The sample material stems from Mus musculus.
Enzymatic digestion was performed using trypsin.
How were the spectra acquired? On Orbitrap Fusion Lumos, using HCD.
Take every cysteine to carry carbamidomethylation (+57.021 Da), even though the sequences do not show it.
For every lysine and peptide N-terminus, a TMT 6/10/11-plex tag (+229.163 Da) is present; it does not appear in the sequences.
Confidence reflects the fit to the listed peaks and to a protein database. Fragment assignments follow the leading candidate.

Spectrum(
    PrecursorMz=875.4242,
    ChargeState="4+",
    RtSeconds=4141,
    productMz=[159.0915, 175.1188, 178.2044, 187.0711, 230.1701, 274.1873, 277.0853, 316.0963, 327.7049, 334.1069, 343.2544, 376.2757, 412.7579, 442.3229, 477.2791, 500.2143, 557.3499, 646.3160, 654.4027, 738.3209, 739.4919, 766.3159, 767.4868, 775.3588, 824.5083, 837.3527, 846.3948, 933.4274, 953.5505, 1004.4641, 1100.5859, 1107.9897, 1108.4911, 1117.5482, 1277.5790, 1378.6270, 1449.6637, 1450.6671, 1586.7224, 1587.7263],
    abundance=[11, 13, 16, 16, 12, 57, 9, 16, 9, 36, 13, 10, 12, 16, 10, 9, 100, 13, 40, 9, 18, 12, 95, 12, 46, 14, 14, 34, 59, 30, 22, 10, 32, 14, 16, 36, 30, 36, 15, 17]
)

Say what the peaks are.
  159.09 Imm-W
  175.12 y1
  187.07 internal-GE
  230.17 cleaved tag
  274.19 y2
  277.09 internal-EM(ox)
  316.10 internal-GEM(ox)-H2O
  334.11 internal-GEM(ox)
  343.25 b1
  442.32 b2
  500.21 internal-PSWE
  557.35 b3
  646.32 y5
  654.40 b4
  739.49 a5
  766.32 internal-PSWEEH
  767.49 b5
  775.36 y6
  824.51 b6
  846.39 y7
  933.43 y8
  953.55 b7
  1004.46 y9
  1100.59 b8
  1107.99 y19²⁺
  1117.55 y10
  1277.58 y11
  1378.63 y12
  1449.66 y13
  1450.67 y13 iso1
  1586.72 y14
  1587.73 y14 iso1

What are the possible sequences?
1. LVDPLGEM(ox)LAPSWEEHATCLASAEEQDVR 99%

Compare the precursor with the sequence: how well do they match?
Theory gives m/z 875.4234; the error is then +0.9 ppm.

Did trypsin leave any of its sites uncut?
Missed cleavages: none.

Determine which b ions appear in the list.
b1, b2, b3, b4, b5, b6, b7 and b8.

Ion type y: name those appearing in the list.
y1, y2, y5, y6, y7, y8, y9, y10, y11, y12, y13, y14 and y19.